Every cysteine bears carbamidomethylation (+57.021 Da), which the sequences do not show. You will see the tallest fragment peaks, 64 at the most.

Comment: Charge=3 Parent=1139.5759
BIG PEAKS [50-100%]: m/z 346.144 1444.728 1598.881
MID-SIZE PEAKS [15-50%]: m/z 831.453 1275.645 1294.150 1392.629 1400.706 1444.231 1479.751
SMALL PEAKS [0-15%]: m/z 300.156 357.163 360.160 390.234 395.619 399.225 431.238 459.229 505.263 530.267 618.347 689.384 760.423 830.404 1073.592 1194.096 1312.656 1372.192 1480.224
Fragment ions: 346.144: b3+; 1598.881: y16+; 1444.728: y29++ M+1; 1294.150: y25++; 1275.645: y13+; 1400.706: y28++; 831.453: y9+; 1444.231: y29++; 1479.751: y30++; 300.156: int(DLA); 760.423: y8+; 505.263: y5+; 689.384: y7+; 390.234: y4+; 1194.096: y23++; 618.347: y6+; 1073.592: y11+; 1372.192: y27++; 360.160: int(MDL); 830.404: b9+; 530.267: b5+; 459.229: b4+
Peptide: VMDLASGGVSLAMDDNNKPLISDEIAAAIDTAAK [0.90]
Mods: none | Monoisotopic mass: 3415.6851 Da | Precursor error: +6.1 ppm | Bond coverage: 16 of 33 | Species: Paracoccus denitrificans | Neutral mass: 3415.706 Da | Residues the ladder does not order: V1-D3, G8-V9, S10-L11, A12-K18, P19-I21, S22-D23, E24-I25, T31-K34

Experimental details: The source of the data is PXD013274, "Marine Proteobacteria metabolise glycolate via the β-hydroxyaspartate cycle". Species of origin: Paracoccus denitrificans PD1222. Experimental condition: strain: PD1222; material: cells; time: mid-exponential phase; extract: SDS lysate, tryptic peptides (SP3). enzyme=trypsin. Note that the instrument was Q Exactive.